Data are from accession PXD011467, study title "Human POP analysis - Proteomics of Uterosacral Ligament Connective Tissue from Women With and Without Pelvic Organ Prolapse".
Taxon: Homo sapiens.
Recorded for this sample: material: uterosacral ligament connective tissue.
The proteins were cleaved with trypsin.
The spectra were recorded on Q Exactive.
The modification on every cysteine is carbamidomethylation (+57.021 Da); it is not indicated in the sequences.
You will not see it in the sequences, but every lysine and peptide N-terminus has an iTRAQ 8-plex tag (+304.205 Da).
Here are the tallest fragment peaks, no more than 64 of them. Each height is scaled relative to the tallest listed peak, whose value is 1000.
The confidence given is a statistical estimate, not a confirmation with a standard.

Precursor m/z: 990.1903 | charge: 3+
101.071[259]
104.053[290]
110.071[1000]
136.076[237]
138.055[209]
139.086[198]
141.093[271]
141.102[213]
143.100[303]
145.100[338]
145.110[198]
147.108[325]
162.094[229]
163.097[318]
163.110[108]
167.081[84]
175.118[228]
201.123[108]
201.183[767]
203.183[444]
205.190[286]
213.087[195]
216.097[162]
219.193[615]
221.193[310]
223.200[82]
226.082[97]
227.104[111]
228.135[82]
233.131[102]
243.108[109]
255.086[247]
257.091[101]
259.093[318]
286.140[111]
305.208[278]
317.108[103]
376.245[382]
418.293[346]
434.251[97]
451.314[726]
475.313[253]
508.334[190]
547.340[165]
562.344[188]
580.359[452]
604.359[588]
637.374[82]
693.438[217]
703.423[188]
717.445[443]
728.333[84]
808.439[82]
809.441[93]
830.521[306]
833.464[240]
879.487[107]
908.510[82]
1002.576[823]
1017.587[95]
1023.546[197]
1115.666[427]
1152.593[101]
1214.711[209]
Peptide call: AVELLGDIVQNCSLEDSQIEK
Reliability: 0.99
Alternative assignments: nothing close
Mods: only the fixed ones
Chemical formula: C113[13C]14H214N32[15N]2O44S
Calculated monoisotopic mass: 2967.5684 Da
Precursor error: -6.5 ppm
Bond coverage: 14 of 20
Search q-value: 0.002
Protein match: Cytochrome b-c1 complex subunit 1, mitochondrial (UQCRC1, P31930)
Location: 143-163
Taxon: Homo sapiens
Observed mass: 2967.549 Da
Stretches of unproven order: G6-D7, Q10-L14, S17-Q18
Interpreted peaks:
immonium Q: 101.07
int LGD: 286.14
intact tag: 305.21
b1: 376.25
y1: 451.31
b2: 475.31
y2-18: 562.34
y2: 580.36
b3: 604.36
y3: 693.44
b4: 717.45
b5: 830.52
y5: 908.51
b7: 1002.58
y6: 1023.55
b8: 1115.67
y7: 1152.59
b9: 1214.71